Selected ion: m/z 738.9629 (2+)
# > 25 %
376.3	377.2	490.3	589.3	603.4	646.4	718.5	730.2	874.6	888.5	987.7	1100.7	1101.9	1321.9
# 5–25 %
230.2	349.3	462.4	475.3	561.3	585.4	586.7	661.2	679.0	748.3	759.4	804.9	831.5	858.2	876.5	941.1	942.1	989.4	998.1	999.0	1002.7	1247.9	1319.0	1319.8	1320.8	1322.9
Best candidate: [+229.1629]-FLVGIDQVK[+229.1629]
Confidence: 0.99
Other possibilities: -
Error: -0.3 ppm
Cleavages seen: 8 of 8
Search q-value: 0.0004
From protein: DNA-directed RNA polymerase III subunit RPC3 (PAPYR_3445, A0ABQ8URR7)
Position in protein: 163-171
Species: Paratrimastix pyriformis
Precursor neutral mass: 1475.911 Da
Order not fixed by the main ion series: none
Identified fragments:
- y1, 376.3
- y2, 475.3
- y3, 603.4
- y4, 718.5
- y5, 831.5
- y6, 888.5
- y7, 987.7
- y8, 1100.7
- b1, 377.2
- b2, 490.3
- b3, 589.3
- b4, 646.4
- b5, 759.4
- b6, 874.6
- b7, 1002.7
- y3-H2O, 585.4
- a1, 349.3
- a2, 462.4
- a3, 561.3
- precursor-H2O++, 730.2
- y8 M+1, 1101.9

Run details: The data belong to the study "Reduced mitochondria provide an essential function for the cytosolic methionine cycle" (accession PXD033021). The sample was obtained from Paratrimastix pyriformis. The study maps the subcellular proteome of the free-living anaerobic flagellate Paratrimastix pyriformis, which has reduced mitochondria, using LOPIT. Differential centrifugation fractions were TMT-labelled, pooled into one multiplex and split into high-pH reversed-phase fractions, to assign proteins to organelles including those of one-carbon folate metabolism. The proteins were cleaved with trypsin. Fragmentation: CID; instrument: Orbitrap Fusion. Fragment masses are of low resolution, good to about 0.5 m/z.